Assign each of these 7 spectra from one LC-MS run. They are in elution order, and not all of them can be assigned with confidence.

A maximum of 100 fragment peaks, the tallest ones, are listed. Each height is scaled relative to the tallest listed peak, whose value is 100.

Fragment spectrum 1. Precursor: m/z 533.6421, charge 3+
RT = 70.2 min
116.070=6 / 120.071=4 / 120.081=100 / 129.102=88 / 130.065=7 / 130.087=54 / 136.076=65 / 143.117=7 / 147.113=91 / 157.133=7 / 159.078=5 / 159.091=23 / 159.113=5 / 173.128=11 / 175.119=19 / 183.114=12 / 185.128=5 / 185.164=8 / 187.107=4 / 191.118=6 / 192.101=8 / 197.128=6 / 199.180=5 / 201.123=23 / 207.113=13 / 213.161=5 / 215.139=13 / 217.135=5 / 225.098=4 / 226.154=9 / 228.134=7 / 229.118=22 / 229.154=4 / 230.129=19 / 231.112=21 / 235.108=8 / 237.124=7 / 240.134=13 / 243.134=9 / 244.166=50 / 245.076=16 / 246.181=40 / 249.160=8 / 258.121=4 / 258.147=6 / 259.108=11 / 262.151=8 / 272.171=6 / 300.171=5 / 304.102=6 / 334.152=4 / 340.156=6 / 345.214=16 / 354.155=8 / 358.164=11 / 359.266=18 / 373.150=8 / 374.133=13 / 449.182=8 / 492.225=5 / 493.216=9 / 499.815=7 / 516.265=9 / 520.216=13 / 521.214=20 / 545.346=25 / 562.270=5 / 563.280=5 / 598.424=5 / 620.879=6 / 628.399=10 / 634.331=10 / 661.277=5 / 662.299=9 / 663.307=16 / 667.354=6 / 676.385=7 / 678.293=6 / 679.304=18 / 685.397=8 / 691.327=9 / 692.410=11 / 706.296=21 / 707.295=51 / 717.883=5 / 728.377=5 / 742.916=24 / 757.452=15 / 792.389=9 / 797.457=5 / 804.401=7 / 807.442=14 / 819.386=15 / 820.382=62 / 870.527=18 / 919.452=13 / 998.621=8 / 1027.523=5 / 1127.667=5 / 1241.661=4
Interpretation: IDELEKIEGLITPK selected as M+1
Match confidence: very high
Modifications: none | Protein match: O-succinylhomoserine sulfhydrylase (metZ, A0ABY0U0C2) | Residues: 134-147 | Measured neutral mass: 1597.904 Da (M+1 peak)
Peak assignments: y1 (147.113) | y2 (244.166) | y3 (345.214) | y6 (628.399) | y7 (757.452) | y8 (870.527) | y9 (998.621) | y9++ (499.815) | y10 (1127.667) | y11++ (620.879) | y12++ (685.397) | y13++ (742.916) | b2 (229.118) | b3 (358.164) | b6 (728.377) | b9 (1027.523) | y1-H2O (129.102) | y1-NH3 (130.087) | y2-H2O (226.154) | y12-H2O++ (676.385) | b3-H2O (340.156) | b13-NH3++ (717.883) | a2 (201.123)

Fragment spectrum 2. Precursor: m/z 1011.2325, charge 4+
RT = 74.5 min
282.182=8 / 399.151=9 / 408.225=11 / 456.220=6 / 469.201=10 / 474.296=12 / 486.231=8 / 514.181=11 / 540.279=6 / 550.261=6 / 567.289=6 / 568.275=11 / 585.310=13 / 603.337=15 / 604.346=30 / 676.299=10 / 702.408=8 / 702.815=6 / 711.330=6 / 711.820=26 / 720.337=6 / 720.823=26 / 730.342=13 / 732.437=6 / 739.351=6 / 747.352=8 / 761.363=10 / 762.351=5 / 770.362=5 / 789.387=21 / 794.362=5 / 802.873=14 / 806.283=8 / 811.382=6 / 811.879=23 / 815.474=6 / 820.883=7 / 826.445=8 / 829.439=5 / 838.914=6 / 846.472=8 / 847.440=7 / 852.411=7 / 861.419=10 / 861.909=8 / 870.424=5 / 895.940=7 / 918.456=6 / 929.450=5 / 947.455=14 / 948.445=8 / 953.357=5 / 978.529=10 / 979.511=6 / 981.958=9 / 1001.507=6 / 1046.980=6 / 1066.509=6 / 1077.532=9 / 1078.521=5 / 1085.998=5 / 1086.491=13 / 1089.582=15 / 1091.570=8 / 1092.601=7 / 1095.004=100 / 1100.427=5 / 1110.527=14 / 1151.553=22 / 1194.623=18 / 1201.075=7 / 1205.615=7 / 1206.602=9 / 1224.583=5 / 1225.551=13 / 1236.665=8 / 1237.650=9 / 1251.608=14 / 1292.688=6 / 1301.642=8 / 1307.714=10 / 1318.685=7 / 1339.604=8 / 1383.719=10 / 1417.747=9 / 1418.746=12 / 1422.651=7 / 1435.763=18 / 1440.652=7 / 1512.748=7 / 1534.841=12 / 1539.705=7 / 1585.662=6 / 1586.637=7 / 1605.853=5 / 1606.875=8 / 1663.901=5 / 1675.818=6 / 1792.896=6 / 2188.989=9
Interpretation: SRPDGYLGTYN[+0.9840]NTVTVIPEGDDYEFFGWNKPVFNK selected as M+1
Match confidence: moderate
Alternatives: SRPDGYLGTYNN[+0.9840]TVTVIPEGDDYEFFGWNKPVFNK selected as M+1 (very low)
Measured neutral mass: 4040.901 Da (M+1 peak)
Peak assignments for the leading candidate: y3 (408.225) | y5 (604.346) | y6 (732.437) | y7 (846.472) | y9 (1089.582) | y10 (1236.665) | y11 (1383.719) | y12 (1512.748) | y13 (1675.818) | y14++ (895.940) | y16++ (981.958) | y18 (2188.989) | y18++ (1095.004) | y18+++ (730.342) | y19++ (1151.553) | y20++ (1201.075) | y21++ (1251.608) | b4 (456.220) | b6 (676.299) | b7 (789.387) | b9 (947.455) | b10 (1110.527) | b11 (1225.551) | b12 (1339.604) | b13 (1440.652) | b13++ (720.823) | b14 (1539.705) | b14++ (770.362) | b15++ (820.883) | b16++ (870.424) | y18-H2O++ (1085.998) | y18-NH3++ (1086.491) | b9-H2O (929.450) | b13-H2O (1422.651) | b13-H2O++ (711.820) | b14-H2O++ (761.363) | b15-H2O++ (811.879) | b16-H2O++ (861.419) | b16-NH3++ (861.909) | b17-NH3++ (918.456) | int(PEGD) (399.151) | int(PEGDD) (514.181)

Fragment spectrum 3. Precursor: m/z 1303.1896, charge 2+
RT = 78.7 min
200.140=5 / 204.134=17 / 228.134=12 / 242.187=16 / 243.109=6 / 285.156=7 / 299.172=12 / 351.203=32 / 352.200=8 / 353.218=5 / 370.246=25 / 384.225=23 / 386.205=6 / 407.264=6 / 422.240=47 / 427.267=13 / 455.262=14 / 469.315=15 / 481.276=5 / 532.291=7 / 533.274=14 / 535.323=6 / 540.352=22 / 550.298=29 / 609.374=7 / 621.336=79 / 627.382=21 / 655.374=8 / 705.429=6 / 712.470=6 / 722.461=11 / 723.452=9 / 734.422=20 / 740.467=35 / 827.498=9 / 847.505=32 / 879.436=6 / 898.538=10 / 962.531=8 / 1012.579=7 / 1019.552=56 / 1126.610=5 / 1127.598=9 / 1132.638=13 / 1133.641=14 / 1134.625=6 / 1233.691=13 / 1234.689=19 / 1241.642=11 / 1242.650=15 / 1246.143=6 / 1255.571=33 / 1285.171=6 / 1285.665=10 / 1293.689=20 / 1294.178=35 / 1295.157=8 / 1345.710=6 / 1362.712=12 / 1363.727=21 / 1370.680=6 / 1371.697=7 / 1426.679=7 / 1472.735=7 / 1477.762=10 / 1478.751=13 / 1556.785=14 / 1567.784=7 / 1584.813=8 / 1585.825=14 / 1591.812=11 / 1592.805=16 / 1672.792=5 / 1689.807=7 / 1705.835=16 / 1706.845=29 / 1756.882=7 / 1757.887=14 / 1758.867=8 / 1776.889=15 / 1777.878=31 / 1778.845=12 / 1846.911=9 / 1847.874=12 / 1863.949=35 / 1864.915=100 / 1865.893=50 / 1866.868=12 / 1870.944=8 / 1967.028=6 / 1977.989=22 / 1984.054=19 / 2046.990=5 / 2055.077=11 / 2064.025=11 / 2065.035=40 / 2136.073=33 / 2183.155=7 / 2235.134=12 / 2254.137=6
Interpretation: IKQVASISANN[+0.9840]DETIGDLIAQAFGK selected as M+1
Match confidence: high
Modifications: deamidation on N11 | Measured neutral mass: 2604.365 Da (M+1 peak)
Peak assignments: y2 (204.134) | y3 (351.203) | y4 (422.240) | y5 (550.298) | y6 (621.336) | y7 (734.422) | y8 (847.505) | y9 (962.531) | y10 (1019.552) | y11 (1132.638) | y12 (1233.691) | y13 (1362.712) | y14 (1477.762) | y15 (1592.805) | y16 (1706.845) | y17 (1777.878) | y18 (1864.915) | y19 (1977.989) | y20 (2065.035) | y21 (2136.073) | y22 (2235.134) | y24++ (1246.143) | b2 (242.187) | b3 (370.246) | b4 (469.315) | b5 (540.352) | b6 (627.382) | b7 (740.467) | b8 (827.498) | b9 (898.538) | b10 (1012.579) | b11 (1127.598) | b12 (1242.650) | b13 (1371.697) | b14 (1472.735) | b15 (1585.825) | b17 (1757.887) | b17++ (879.436) | b18 (1870.944) | b19 (1984.054) | b20 (2055.077) | b21 (2183.155) | b22 (2254.137) | y5-NH3 (533.274) | y13-NH3 (1345.710) | y16-NH3 (1689.807) | y18-H2O (1846.911) | y18-NH3 (1847.874) | y20-H2O (2046.990) | b3-NH3 (353.218) | b6-H2O (609.374) | b7-H2O (722.461) | b7-NH3 (723.452) | b15-H2O (1567.784) | b19-NH3 (1967.028) | a7 (712.470) | precursor-H2O++ (1293.689) | precursor-NH3++ (1294.178) | int(QV-CO) (200.140) | int(QV) (228.134) | int(QVA) (299.172) | int(IAQA) (384.225) | int(QVAS) (386.205) | int(KQVA) (427.267) | y11 isotope (1133.641) | y12 isotope (1234.689) | y13 isotope (1363.727)

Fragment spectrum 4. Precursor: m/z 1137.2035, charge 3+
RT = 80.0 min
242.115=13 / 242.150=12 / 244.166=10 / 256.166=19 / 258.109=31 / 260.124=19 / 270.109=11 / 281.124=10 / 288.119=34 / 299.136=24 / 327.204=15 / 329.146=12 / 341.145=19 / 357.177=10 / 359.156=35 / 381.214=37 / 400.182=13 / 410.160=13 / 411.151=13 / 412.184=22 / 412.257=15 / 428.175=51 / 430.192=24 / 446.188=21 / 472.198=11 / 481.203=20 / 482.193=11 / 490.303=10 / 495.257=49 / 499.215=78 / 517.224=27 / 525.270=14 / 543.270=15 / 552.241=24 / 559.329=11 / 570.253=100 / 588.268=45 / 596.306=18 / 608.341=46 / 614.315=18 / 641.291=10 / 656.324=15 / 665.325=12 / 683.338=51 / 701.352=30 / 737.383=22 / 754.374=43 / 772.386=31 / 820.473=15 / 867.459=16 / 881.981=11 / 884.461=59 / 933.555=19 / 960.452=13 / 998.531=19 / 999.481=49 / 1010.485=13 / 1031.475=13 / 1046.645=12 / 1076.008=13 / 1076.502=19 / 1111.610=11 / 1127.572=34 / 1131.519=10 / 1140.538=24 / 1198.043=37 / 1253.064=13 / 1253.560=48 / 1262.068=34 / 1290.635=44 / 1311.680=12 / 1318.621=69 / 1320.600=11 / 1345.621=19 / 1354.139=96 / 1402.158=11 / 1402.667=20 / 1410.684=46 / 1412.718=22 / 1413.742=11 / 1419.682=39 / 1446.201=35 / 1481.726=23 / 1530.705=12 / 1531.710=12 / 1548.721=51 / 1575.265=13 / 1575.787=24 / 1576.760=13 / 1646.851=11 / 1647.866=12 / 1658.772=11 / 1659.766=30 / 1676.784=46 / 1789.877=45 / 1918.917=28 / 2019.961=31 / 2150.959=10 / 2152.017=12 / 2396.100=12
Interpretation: SATGEAALALQDEMTELQEEYKDFELNYAK selected as M+2
Match confidence: very high
Modifications: none | Measured neutral mass: 3408.589 Da (M+2 peak)
Peak assignments: y3 (381.214) | y4 (495.257) | y5 (608.341) | y6 (737.383) | y7 (884.461) | y8 (999.481) | y9 (1127.572) | y10 (1290.635) | y11 (1419.682) | y12 (1548.721) | y13 (1676.784) | y14 (1789.877) | y15 (1918.917) | y16 (2019.961) | y16++ (1010.485) | y17 (2150.959) | y17++ (1076.008) | y18++ (1140.538) | y19++ (1198.043) | y20++ (1262.068) | y21++ (1318.621) | y22++ (1354.139) | y23++ (1410.684) | y24++ (1446.201) | y25++ (1481.726) | b3 (260.124) | b5 (446.188) | b6 (517.224) | b7 (588.268) | b8 (701.352) | b9 (772.386) | y11-NH3 (1402.667) | y12-H2O (1530.705) | y12-NH3 (1531.710) | y13-H2O (1658.772) | y13-NH3 (1659.766) | y18-H2O++ (1131.519) | y20-H2O++ (1253.064) | y22-NH3++ (1345.621) | y23-NH3++ (1402.158) | b3-H2O (242.115) | b4-H2O (299.136) | b5-H2O (428.175) | b6-H2O (499.215) | b7-H2O (570.253) | b8-H2O (683.338) | b9-H2O (754.374) | b10-H2O (867.459) | b23-H2O++ (1253.560) | int(LQ) (242.150) | int(AAL) (256.166) | int(QE) (258.109) | int(TGE-H2O) (270.109) | int(TGE) (288.119) | int(AALA) (327.204) | int(GEAA) (329.146) | int(LQD) (357.177) | int(ATGE) (359.156) | y17++ isotope (1076.502)

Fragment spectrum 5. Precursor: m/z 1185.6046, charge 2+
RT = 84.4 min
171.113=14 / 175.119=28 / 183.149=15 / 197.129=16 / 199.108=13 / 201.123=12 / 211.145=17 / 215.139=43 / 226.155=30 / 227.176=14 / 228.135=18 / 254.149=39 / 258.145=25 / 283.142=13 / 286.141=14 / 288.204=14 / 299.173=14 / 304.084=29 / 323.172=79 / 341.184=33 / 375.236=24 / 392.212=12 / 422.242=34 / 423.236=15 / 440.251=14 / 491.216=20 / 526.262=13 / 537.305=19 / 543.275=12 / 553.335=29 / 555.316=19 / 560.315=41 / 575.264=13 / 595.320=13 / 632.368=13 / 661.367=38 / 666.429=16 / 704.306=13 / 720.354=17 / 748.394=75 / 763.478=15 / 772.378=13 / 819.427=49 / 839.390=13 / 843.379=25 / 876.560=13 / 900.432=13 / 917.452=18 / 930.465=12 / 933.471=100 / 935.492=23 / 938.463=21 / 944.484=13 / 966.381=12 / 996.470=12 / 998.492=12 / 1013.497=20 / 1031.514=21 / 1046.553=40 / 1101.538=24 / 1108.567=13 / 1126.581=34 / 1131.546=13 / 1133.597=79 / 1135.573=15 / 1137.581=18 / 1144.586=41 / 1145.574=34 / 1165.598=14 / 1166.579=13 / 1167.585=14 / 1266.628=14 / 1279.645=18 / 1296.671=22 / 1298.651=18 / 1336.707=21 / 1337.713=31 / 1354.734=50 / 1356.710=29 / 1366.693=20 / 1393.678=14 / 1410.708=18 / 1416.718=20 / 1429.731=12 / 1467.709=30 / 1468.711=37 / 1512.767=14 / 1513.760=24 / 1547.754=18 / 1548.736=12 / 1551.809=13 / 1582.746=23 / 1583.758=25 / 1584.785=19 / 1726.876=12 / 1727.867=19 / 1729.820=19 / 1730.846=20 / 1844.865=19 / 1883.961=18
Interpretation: LGDTVGVDVFVEGEFVDVVGTSK selected as M+2
Match confidence: low
Measured neutral mass: 2369.195 Da (M+2 peak)
Peak assignments: y4 (392.212) | y11 (1137.581) | y12 (1266.628) | y14 (1512.767) | y16 (1726.876) | b2 (171.113) | b3 (286.141) | b6 (543.275) | y18-NH3++ (933.471) | a3 (258.145) | y14 isotope (1513.760) | y16 isotope (1727.867)

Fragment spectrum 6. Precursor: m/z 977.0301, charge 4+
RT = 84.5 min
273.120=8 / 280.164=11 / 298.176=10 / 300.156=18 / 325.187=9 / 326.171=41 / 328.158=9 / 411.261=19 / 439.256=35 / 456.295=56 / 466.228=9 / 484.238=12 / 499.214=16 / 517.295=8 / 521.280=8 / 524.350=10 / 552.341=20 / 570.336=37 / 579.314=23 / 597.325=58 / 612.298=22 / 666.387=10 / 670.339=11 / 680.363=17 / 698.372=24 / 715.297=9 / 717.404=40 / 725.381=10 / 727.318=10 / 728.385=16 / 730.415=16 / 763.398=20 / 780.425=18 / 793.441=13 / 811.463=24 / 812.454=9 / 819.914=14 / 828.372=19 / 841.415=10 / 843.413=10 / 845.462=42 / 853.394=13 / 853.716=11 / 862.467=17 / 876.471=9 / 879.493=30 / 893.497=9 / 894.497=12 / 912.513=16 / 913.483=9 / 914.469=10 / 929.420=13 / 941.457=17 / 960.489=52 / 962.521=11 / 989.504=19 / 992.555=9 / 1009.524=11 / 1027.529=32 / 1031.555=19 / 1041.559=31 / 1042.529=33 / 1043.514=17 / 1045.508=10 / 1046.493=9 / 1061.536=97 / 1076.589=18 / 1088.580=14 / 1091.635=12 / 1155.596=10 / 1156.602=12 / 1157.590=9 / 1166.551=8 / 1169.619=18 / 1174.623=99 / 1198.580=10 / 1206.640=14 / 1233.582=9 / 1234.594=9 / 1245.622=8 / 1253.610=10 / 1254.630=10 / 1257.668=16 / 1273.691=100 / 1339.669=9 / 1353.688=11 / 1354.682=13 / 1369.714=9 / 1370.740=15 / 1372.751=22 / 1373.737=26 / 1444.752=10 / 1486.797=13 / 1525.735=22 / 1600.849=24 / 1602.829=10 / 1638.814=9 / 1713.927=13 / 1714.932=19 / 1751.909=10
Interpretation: IADPSITLTDPETGNILPDLILNNVVLTDQFNPLAR selected as M+2
Match confidence: very high
Modifications: none | Measured neutral mass: 3904.091 Da (M+2 peak)
Peak assignments: y4 (456.295) | y5 (570.336) | y6 (717.404) | y7 (845.462) | y8 (960.489) | y9 (1061.536) | y10 (1174.623) | y11 (1273.691) | y12 (1372.751) | y13 (1486.797) | y14 (1600.849) | y15 (1713.927) | y19++ (1076.589) | b3 (300.156) | b5 (484.238) | b6 (597.325) | b7 (698.372) | b8 (811.463) | b9 (912.513) | b10 (1027.529) | b13 (1354.682) | b15 (1525.735) | b16 (1638.814) | b17 (1751.909) | y9-H2O (1043.514) | y10-H2O (1156.602) | y10-NH3 (1157.590) | b5-H2O (466.228) | b6-H2O (579.314) | b7-H2O (680.363) | b8-H2O (793.441) | b9-H2O (894.497) | b10-H2O (1009.524) | int(TGN) (273.120) | int(PSI-H2O) (280.164) | int(PSI) (298.176) | int(NPL) (325.187) | int(LPD) (326.171) | int(ILPD) (439.256) | int(PETGN) (499.214) | int(PDLIL) (552.341) | int(PETGNI) (612.298) | int(PDLILN) (666.387) | y15 isotope (1714.932)

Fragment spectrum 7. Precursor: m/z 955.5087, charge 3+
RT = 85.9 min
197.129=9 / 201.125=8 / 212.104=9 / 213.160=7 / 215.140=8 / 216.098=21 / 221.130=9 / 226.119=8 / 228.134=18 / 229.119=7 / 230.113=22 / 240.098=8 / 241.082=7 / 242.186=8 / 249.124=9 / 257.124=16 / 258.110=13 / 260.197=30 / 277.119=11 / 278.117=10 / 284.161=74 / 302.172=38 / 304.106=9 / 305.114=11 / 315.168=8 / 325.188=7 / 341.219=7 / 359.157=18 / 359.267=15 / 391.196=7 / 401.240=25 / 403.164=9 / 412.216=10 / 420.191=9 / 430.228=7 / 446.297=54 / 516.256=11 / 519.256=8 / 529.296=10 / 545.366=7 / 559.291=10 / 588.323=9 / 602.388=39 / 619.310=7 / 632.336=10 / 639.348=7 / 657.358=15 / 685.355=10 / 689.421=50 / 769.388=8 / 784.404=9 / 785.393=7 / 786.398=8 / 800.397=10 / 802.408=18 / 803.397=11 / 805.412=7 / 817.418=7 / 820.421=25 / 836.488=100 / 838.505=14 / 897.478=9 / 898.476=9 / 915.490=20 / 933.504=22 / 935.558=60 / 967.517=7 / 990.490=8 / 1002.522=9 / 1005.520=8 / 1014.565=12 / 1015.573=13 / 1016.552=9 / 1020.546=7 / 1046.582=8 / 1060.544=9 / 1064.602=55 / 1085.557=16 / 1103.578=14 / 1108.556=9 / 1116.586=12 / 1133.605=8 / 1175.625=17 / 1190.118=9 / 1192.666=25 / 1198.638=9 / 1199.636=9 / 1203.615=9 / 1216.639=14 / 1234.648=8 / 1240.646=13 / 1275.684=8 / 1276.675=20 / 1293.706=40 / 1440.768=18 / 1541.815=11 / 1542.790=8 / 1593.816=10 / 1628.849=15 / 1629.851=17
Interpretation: STIVQEYLSTLSTFTQEVFSGVSVIK selected as M+1
Match confidence: very high
Modifications: none | Protein match: ABC transporter ATP-binding protein (V1I91_16760, A0ABU7IYU2) | Residues: 192-217 | Measured neutral mass: 2863.504 Da (M+1 peak)
Peak assignments: y2 (260.197) | y3 (359.267) | y4 (446.297) | y5 (545.366) | y6 (602.388) | y7 (689.421) | y8 (836.488) | y9 (935.558) | y10 (1064.602) | y11 (1192.666) | y12 (1293.706) | y13 (1440.768) | y14 (1541.815) | y15 (1628.849) | y20++ (1103.578) | b3 (302.172) | b4 (401.240) | b5 (529.296) | y2-H2O (242.186) | y4-NH3++ (215.140) | y10-H2O (1046.582) | y11-NH3 (1175.625) | y11-NH3++ (588.323) | y12-H2O (1275.684) | y12-NH3 (1276.675) | b3-H2O (284.161) | b7-H2O (803.397) | int(LS) (201.125) | int(TQ-H2O) (212.104) | int(IV) (213.160) | int(TF-CO) (221.130) | int(VQ) (228.134) | int(EV) (229.119) | int(TQ) (230.113) | int(QE-H2O) (240.098) | int(TF) (249.124) | int(QE) (258.110) | int(IVQ) (341.219) | int(TQE) (359.157) | int(VFSG) (391.196) | y15 isotope (1629.851)

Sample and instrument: The sample derives from Maribacter sp. MAR_2009_72. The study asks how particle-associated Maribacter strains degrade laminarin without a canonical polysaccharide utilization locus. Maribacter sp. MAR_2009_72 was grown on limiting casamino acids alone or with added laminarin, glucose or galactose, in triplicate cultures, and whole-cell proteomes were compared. Sample details: strain: MAR_2009_72 (DSM 29384); material: cells; medium: HaHa_100V with 0.3 g/L casamino acids; treatment: galactose; dose: 2 g/L; time: harvest at OD600 0.25. Digest: trypsin. MS instrument: Q Exactive HF | fragmentation: HCD.